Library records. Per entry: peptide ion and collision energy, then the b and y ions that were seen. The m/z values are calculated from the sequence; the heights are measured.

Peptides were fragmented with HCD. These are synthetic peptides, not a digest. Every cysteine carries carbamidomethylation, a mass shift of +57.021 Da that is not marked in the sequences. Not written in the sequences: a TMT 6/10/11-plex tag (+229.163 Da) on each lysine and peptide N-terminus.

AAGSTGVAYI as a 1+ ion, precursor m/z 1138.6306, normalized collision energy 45
<peaks>
295.165:2 (y2)
301.207:100 (b1)
372.244:50 (b2)
429.266:49 (b3)
516.298:40 (b4)
617.346:25 (b5)
674.367:33 (b6)
773.435:4 (b7)
</peaks>

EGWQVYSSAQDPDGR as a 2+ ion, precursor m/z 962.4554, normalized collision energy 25
<peaks>
175.119:2 (y1)
232.140:47 (y2)
359.213:8 (b1)
416.234:4 (b2)
444.220:100 (y4)
559.247:2 (y5)
602.314:5 (b3)
730.372:8 (b4)
758.343:2 (y7)
829.441:13 (b5)
845.375:1 (y8)
932.407:4 (y9)
992.504:8 (b6)
1079.536:4 (b7)
1095.470:8 (y10)
1166.568:2 (b8)
1194.539:5 (y11)
1237.605:2 (b9)
1322.597:4 (y12)
1365.664:3 (b10)
1480.691:73 (b11)
1565.698:5 (y14)
1692.770:14 (b13)
</peaks>

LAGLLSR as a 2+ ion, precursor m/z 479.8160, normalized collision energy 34
<peaks>
175.119:80 (y1)
262.151:7 (y2)
343.254:39 (b1)
375.235:5 (y3)
414.291:20 (b2)
471.313:68 (b3)
545.341:26 (y5)
584.397:100 (b4)
616.378:54 (y6)
697.481:61 (b5)
784.513:38 (b6)
</peaks>

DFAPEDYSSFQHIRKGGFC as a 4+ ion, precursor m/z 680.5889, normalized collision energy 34
<peaks>
179.048:14 (y1)
326.117:2 (y2)
345.197:24 (b1)
401.892:2 (y8(3+))
477.263:3 (y6(2+))
492.266:35 (b2)
522.612:2 (y11(3+))
533.805:7 (y7(2+))
551.622:2 (y12(3+))
563.303:100 (b3)
602.335:18 (y8(2+))
666.364:19 (y9(2+))
719.684:2 (y16(3+))
739.898:16 (y10(2+))
783.414:36 (y11(2+))
789.398:9 (b5)
797.418:2 (y5)
826.930:48 (y12(2+))
904.425:34 (b6)
908.462:18 (y13(2+))
965.975:17 (y14(2+))
1030.496:5 (y15(2+))
1067.488:2 (b7)
1079.023:2 (y16(2+))
1203.662:2 (y8)
</peaks>

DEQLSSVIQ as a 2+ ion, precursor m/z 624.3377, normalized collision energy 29
<peaks>
147.076:100 (y1)
260.160:73 (y2)
345.197:5 (b1)
602.298:26 (b3)
715.382:17 (b4)
802.414:15 (b5)
889.446:45 (b6)
988.515:81 (b7)
1101.599:47 (b8)
</peaks>